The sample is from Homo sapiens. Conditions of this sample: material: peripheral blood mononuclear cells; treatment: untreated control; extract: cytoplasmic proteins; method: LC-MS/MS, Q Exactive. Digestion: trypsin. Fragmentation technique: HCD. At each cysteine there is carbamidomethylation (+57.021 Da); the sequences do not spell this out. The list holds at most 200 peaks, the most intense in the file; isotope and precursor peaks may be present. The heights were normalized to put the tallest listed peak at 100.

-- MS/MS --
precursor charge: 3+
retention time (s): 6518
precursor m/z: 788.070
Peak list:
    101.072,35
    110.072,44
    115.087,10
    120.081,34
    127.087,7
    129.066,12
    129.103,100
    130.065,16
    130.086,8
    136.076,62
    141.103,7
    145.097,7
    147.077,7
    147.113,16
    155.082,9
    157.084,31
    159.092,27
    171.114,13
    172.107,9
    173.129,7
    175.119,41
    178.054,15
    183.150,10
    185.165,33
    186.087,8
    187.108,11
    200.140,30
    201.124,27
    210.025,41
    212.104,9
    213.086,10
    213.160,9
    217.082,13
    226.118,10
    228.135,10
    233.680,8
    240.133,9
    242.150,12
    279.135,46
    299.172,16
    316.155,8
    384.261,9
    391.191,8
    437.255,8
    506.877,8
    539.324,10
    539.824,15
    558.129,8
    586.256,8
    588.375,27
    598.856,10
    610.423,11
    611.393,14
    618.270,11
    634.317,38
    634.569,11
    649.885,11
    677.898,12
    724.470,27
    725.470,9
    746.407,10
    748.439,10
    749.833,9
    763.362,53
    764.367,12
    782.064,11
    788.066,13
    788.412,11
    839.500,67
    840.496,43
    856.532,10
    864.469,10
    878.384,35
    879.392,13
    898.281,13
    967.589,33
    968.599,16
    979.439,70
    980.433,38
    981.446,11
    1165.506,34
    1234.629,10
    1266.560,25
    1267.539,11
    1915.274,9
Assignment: LLRDLIDKQTWTDEGSVSER with an M+1 precursor, probability 85%
Chemical formula: C101H165N29O36
Theoretical neutral mass: 2360.1972 Da
Bond coverage: 12 of 19
Species: Homo sapiens
Peak labels: 101.072 (imm. Q), 159.092 (imm. W), 175.119 (y1), 391.191 (y3), 539.324 (b9-H2O 2+), 539.824 (b9-NH3 2+), 598.856 (b10 2+), 611.393 (b5), 634.317 (y6), 724.470 (b6), 725.470 (b6 iso1), 763.362 (y7), 764.367 (y7 iso1), 782.064 (precursor-NH3 3+), 839.500 (b7), 840.496 (b7 iso1), 864.469 (b14 2+), 878.384 (y8), 879.392 (y8 iso1), 967.589 (b8), 968.599 (b8 iso1), 979.439 (y9), 1165.506 (y10), 1266.560 (y11)